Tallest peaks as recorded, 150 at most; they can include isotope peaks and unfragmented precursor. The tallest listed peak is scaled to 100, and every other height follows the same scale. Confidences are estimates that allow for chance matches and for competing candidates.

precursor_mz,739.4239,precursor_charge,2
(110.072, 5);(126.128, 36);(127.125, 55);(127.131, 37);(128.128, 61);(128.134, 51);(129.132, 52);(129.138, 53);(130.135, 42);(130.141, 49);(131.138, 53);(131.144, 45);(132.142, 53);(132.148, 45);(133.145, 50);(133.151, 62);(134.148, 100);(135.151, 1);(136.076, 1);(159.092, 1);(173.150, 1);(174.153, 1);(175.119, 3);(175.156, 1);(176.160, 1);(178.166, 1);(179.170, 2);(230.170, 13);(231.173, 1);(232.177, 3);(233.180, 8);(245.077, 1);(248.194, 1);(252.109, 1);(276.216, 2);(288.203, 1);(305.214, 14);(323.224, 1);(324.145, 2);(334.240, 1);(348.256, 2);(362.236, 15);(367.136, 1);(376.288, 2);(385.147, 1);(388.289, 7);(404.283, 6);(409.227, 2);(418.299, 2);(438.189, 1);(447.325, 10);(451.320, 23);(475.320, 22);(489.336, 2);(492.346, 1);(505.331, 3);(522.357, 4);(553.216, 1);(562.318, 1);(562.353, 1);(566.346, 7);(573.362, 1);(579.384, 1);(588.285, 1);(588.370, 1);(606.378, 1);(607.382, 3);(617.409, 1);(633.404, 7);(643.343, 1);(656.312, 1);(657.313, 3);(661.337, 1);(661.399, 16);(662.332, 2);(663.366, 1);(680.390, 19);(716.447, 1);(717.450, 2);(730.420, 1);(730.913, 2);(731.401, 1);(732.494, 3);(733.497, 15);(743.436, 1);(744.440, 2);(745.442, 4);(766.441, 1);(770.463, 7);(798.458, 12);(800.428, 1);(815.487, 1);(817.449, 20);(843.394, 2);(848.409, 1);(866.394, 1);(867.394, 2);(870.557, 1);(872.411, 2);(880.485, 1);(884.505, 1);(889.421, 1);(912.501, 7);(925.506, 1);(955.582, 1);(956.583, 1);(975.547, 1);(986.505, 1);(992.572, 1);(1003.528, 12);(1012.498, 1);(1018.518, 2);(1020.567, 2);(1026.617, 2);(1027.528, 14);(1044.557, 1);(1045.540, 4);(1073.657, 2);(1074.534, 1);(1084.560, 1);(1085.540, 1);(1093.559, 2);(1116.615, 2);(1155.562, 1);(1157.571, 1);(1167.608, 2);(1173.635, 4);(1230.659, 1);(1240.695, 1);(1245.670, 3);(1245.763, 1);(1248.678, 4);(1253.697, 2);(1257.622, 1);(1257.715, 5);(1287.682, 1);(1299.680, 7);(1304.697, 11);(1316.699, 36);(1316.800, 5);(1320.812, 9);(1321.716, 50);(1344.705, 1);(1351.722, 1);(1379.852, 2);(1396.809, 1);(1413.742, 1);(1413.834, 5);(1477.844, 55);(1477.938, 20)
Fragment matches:
ion	m/z
y1 +K[TMTpro]	451.320
y2 +D	566.346
y3 +N	680.390
y4 +H	817.449
y4(2+)	409.227
y5 +W	1003.528
y6 +I	1116.615
b1 +[TMTpro]-G	362.236
b2 +I	475.320
b3 +W	661.399
b4 +H	798.458
b5 +N	912.501
b6 +D	1027.528
y3-NH3	663.366
y4-NH3	800.428
y5-NH3	986.505
a1	334.240
a2	447.325
a3	633.404
a4	770.463
a5	884.505
prec-H2O(2+)	730.420
prec-NH3(2+)	730.913
prec	1477.844
int. HND	367.136
int. WHN	438.189
int. WHND	553.216
Imm-H	110.072
Imm-W	159.092
cleaved tag	305.214
reporter ion	126.128
reporter ion	127.125
reporter ion	127.131
reporter ion	128.128
reporter ion	128.134
reporter ion	129.132
reporter ion	129.138
reporter ion	130.135
reporter ion	130.141
reporter ion	131.138
reporter ion	131.144
reporter ion	132.142
reporter ion	132.148
reporter ion	133.145
reporter ion	133.151
reporter ion	134.148
reporter ion	135.151
Assignment: [TMTpro]-GIWHNDK[TMTpro]
Assignment confidence: confident
Modifications: a TMTpro tag on the N-terminus and a TMTpro tag on K7
Monoisotopic mass: 1476.8334 Da
Error: -0.1 ppm
Bond coverage: 6 of 6
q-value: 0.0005
Source protein: creatine kinase (CKB, A0A9F5N2P9)
Taxon: Python bivittatus

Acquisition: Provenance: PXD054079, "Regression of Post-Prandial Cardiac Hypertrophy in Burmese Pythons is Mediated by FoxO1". Sample: Python bivittatus. Experimental condition: material: heart ventricle tissue; mixed: pooled feeding timepoints (TMT multiplex). Proteins were proteolysed with trypsin. The spectra were recorded on Q Exactive HF-X. These are deconvoluted peaks, so an ion of higher charge, the precursor included, can appear at its 1+ m/z.